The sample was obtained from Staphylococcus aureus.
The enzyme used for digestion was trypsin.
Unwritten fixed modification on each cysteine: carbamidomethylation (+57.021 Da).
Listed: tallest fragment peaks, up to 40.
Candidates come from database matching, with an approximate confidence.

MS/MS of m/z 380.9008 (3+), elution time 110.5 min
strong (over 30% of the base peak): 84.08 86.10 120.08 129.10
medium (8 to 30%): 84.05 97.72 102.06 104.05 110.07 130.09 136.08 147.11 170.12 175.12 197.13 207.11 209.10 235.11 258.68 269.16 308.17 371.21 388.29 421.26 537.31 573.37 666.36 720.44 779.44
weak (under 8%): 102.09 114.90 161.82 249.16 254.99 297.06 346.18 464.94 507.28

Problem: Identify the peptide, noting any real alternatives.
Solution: AHVIFGGAKLK
Conf.: 0.99

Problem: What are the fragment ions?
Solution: Imm-K-17 at 84.08, Imm-L/I at 86.10, Imm-H at 110.07, Imm-F at 120.08, y1-18 at 129.10, y1-17 at 130.09, y1 at 147.11, b2 at 209.10, y5^2 at 258.68, b3 at 308.17, y3 at 388.29, b4 at 421.26, y6 at 573.37, y7 at 720.44

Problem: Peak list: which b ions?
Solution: b2, b3 and b4.

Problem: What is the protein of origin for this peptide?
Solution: DM13 domain-containing protein (ACR79_05695, Q83TG5), residues 136 to 146 (shared; other genes: 7).

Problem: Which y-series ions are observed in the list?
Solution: y1, y3, y5, y6 and y7.

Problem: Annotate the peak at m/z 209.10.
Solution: The peak at m/z 209.10 belongs to b2, i.e. the first 2 residues (AH), charge 1+.